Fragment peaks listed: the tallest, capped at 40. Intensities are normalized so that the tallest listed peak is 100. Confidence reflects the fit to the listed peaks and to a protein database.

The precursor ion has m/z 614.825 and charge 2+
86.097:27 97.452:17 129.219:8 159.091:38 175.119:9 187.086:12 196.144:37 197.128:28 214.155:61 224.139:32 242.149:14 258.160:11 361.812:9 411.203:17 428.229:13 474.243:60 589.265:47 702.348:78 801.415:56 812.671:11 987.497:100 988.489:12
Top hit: QIWVIDGQNR, 99%
Elemental formula: C54H85N17O16; Calculated monoisotopic mass: 1227.6360 Da; Share of listed intensity explained: 79%; Bonds covered: 6 of 9; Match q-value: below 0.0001; Source protein: Elongation factor EF-3 (CHLRE_14g615950v5, A0A2K3CXL2); Location: 883-892; Order not shown by the fragments: Q1-I2, G7-N9
Assigned peaks: y8 at 987.50 | y6 at 702.35 | a2 at 214.16 | y4 at 474.24 | y7 at 801.42 | y5 at 589.27 | imm(W) at 159.09 | b2-H2O at 224.14 | imm(L/I) at 86.10 | b3-NH3 at 411.20 | b2 at 242.15 | b3 at 428.23 | y1 at 175.12

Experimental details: Material from Chlamydomonas reinhardtii was analysed. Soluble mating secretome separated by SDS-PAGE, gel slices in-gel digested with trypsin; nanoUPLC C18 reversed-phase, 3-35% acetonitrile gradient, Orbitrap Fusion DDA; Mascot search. The sample: material: soluble secretome of mating gametes; extract: SDS-PAGE gel slice, tryptic digest. Enzyme used for proteolysis: trypsin. Which instrument? Orbitrap Fusion.